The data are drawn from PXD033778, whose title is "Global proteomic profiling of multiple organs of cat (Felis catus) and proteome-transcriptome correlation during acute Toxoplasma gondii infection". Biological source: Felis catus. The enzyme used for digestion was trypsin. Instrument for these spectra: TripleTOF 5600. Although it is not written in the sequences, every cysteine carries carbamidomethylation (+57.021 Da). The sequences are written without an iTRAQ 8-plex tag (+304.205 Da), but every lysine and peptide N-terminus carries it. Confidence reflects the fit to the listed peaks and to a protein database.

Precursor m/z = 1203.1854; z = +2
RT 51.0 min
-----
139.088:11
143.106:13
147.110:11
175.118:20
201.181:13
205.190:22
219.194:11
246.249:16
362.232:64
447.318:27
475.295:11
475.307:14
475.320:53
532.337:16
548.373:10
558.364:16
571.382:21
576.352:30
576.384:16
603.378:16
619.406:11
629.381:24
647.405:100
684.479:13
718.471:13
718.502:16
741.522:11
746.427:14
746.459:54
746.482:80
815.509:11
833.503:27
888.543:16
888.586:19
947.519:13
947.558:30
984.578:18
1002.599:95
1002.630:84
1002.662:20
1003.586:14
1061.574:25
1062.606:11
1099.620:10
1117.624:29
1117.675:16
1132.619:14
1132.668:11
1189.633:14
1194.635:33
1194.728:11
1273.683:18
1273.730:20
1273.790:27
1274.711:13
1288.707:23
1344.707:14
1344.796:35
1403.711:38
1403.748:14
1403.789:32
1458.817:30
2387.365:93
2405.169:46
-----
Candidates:
1) GLTAVSNNAGVDNFGLGLLLR | 0.99
Modifications: only the fixed ones | Calculated monoisotopic mass: 2404.3381 Da | Error: +7.5 ppm | Explained intensity: 48% | Taxon: Felis catus | Precursor neutral mass: 2404.356 Da | Order not shown by the fragments: T3-A4, N13-G15, G17-L20
Ions assigned: [(175.118, "y1"), (362.232, "b1"), (447.318, "a2"), (475.320, "b2"), (548.373, "a3"), (558.364, "b3-H2O"), (571.382, "y5"), (619.406, "a4"), (629.381, "b4-H2O"), (647.405, "b4"), (684.479, "y6"), (718.471, "a5"), (746.482, "b5"), (815.509, "b6-H2O"), (833.503, "b6"), (947.558, "b7"), (1002.599, "y9"), (1061.574, "b8"), (1099.620, "y10-H2O"), (1117.624, "y10"), (1132.619, "b9"), (1189.633, "b10"), (1273.730, "y12"), (1288.707, "b11"), (1403.748, "b12"), (1458.817, "y14")]